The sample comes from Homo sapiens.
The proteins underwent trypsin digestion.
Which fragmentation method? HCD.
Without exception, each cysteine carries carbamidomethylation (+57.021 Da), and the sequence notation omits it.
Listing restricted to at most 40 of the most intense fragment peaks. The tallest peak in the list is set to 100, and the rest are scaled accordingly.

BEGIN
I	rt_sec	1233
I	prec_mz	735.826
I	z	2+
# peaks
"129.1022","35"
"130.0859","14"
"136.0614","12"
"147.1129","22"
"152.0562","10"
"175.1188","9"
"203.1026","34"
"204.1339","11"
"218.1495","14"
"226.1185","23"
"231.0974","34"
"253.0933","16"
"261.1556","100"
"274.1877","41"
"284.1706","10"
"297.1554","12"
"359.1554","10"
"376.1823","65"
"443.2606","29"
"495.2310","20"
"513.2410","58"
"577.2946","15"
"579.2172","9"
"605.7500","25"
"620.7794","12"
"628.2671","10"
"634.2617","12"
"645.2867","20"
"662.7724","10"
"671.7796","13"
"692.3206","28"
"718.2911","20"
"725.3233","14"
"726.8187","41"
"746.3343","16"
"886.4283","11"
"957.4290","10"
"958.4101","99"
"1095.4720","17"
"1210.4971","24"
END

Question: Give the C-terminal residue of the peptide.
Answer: Lysine, i.e. K.

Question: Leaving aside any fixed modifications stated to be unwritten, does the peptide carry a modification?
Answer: Modified: yes (deamidation on N8).

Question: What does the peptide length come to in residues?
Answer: The peptide is 13 residues long.

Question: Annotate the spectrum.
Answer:
147.1129	y1
204.1339	y2
261.1556	y3
376.1823	y4
513.2410	y5
628.2671	y6
725.3233	y7
620.7794	y11^2
231.0974	b2
645.2867	b5
746.3343	b6
958.4101	b8
1095.4720	b9
1210.4971	b10
605.7500	b10^2
634.2617	b11^2
662.7724	b12^2
129.1022	y1-H2O
130.0859	y1-NH3
359.1554	y4-NH3
495.2310	y5-H2O
203.1026	a2
726.8187	prec-H2O^2
253.0933	int N(+0.98)H
579.2172	int PN(+0.98)HDGG

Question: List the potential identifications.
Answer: TEEERTPN(+0.98)HDGGK (almost certain)

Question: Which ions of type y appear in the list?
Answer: y1, y2, y3, y4, y5, y6, y7 and y11.